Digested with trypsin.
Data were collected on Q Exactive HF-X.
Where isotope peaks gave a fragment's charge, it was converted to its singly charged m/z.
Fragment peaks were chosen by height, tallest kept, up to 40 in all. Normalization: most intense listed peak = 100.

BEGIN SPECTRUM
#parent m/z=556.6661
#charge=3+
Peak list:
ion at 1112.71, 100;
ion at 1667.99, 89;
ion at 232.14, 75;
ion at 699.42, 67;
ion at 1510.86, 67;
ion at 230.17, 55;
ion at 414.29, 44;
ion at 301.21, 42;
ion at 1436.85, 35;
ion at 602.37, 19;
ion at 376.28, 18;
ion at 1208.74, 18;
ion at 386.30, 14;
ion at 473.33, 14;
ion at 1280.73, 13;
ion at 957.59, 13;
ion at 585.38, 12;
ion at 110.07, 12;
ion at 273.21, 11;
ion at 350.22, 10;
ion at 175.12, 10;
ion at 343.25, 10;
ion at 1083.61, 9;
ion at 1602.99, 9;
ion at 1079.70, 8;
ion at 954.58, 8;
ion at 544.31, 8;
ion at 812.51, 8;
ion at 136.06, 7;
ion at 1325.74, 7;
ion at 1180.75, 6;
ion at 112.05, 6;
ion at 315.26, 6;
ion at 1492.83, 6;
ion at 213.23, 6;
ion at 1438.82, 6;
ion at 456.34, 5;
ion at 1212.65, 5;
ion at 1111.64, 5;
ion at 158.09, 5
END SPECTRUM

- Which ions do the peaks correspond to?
  1667.99 = prec, 232.14 = y2, 230.17 = whole tag, 1436.85 = b8, 1208.74 = b6, 585.38 = b3, 110.07 = imm. H, 175.12 = y1, 343.25 = b1, 1083.61 = y7, 1079.70 = b5, 1325.74 = y9, 1180.75 = a6, 315.26 = a1, 456.34 = b2, 1212.65 = y8, 158.09 = y1-NH3

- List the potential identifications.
  (+229.16)-LLEHK(+229.16)EIDGR (confident, 99%)